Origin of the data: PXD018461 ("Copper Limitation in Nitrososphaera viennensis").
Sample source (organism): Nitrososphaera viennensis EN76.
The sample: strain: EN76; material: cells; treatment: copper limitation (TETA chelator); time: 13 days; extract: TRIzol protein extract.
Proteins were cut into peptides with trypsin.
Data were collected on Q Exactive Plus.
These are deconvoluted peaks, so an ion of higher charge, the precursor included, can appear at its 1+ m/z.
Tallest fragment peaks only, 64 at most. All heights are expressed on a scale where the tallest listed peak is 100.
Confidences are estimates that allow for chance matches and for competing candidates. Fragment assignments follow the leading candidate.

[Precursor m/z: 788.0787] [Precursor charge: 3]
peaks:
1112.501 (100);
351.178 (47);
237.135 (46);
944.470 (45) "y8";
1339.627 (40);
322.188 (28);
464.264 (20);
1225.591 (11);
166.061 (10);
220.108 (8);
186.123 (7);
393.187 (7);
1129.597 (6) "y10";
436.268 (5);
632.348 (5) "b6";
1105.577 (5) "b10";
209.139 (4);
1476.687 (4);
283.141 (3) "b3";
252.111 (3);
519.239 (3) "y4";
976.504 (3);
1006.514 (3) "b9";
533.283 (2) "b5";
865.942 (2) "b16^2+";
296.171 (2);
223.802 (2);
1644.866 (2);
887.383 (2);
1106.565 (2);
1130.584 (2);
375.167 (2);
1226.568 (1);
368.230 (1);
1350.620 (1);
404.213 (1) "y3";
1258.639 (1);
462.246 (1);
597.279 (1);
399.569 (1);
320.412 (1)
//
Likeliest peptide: APNLHVSTWVQGKPTNIDQEK
Reliability: 99%
Could also be: none found
Precursor error: +2.8 ppm
Explained intensity: 17%
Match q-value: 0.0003
Protein's organism: Nitrososphaera viennensis
Precursor neutral mass: 2361.214 Da
Order taken from the database: A1-N3, L4-H5, S7-W9, G12-K13, P14-N16, Q19-K21